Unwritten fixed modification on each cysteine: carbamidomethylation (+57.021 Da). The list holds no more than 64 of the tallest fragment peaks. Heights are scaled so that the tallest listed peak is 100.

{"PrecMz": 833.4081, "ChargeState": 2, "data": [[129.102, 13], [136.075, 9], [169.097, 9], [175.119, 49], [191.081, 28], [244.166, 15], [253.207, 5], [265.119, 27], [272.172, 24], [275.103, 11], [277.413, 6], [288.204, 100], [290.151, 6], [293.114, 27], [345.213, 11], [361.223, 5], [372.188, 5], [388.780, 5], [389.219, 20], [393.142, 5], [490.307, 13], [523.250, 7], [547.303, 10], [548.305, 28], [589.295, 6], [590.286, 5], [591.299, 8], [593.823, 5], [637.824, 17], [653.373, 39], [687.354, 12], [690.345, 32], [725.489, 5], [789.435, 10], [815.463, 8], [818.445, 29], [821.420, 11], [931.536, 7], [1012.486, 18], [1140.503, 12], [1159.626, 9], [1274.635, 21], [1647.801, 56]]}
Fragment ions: y1 +R (175.119), y2 +L (288.204), y5 +EGD (589.295), y6 +T (690.345), y7 +K (818.445), y11 (1274.635), y11++ (637.824), y12++ +V (687.354), b2 +EY (293.114), b2-H2O (275.103), a2 (265.119), Imm-Y (136.075)
Proposed peptides:
1. EYVDNNLKTEGDLR	0.99
Modified residues: none
Chemical formula: C70H112N20O27
Precursor mass error: +0.6 ppm
Share of listed intensity explained: 45%
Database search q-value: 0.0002
Protein: Small ribosomal subunit protein uS13 (rpsM1, A0ABY3Z4L3)
Location: 58-71
Taxon: Streptomyces rimosus
Residues whose order the peaks leave open: E1-Y2, D4-L7, E10-D12

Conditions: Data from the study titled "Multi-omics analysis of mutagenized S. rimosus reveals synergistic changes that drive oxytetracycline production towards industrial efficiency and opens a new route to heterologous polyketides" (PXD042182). Organism of origin: Streptomyces rimosus subsp. rimosus. Recorded for this sample: material: cells. Proteins were digested with trypsin. Acquisition was done on Q Exactive HF. These are deconvoluted peaks, so an ion of higher charge, the precursor included, can appear at its 1+ m/z.